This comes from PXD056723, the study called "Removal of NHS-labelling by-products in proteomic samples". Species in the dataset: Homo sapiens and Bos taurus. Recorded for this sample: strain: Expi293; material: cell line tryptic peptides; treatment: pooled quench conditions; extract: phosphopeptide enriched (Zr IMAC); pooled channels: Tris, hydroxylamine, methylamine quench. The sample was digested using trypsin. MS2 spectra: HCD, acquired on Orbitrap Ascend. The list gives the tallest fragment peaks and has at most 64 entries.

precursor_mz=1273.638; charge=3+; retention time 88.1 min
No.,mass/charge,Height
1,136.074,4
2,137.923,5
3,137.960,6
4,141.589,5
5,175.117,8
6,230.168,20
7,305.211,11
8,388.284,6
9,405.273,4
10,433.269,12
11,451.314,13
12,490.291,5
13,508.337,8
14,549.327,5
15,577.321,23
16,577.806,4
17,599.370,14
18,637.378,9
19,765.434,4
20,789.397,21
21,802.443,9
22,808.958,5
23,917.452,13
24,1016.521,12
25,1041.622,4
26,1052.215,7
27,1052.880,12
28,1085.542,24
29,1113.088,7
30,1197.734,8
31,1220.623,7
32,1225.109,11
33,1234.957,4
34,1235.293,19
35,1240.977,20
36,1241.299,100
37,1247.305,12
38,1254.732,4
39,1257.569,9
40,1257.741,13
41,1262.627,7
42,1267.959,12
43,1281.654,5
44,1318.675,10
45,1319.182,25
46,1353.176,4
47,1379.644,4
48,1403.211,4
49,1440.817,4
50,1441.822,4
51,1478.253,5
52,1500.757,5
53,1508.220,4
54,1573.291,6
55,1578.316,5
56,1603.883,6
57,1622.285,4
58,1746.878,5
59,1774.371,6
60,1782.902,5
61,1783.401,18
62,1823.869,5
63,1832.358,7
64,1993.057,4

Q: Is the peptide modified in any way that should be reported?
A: Yes: a TMTpro tag on the N-terminus, phosphorylation on S8, a TMTpro tag on K22 and a TMTpro tag on K26.

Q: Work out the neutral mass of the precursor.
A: It comes to 3817.892 Da, via (m/z − 1.00728) × 3.

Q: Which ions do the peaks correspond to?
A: y1 +K[TMTpro] at 451.314; y2 +G at 508.337; y3 +E at 637.378; y4 +Q at 765.434; y5 +K[TMTpro] at 1197.734; y5(2+) at 599.370; y7 +QD at 1440.817; y8 +Y at 1603.883; y8(2+) at 802.443; y16(2+) at 1220.623; y18(2+) +PV at 1318.675; b1 +[TMTpro]-Q at 433.269; b2 +G at 490.291; b3 +S at 577.321; b5 +PD at 789.397; b6 +Q at 917.452; b7 +V at 1016.521; b10 +S[Phospho]PV at 1379.644; y19-98(2+) at 1353.176; b8-98 at 1085.542; b10-98 at 1281.654; a1 at 405.273; a3 at 549.327; precursor-98(3+) at 1240.977; precursor-17(3+) at 1267.959; Y immonium at 136.074; tag ion at 305.211; y18(2+)+i at 1319.182; y7+i at 1441.822

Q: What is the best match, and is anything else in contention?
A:
#1 [TMTpro]-QGSPDQVS[Phospho]PVSEMTSTSLYQDK[TMTpro]QEGK[TMTpro] [0.99]

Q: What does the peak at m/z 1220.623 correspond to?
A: The peak at m/z 1220.623 comes from y16(2+), that is, the last 16 residues (SEMTSTSLYQDKQEGK), charge 2+.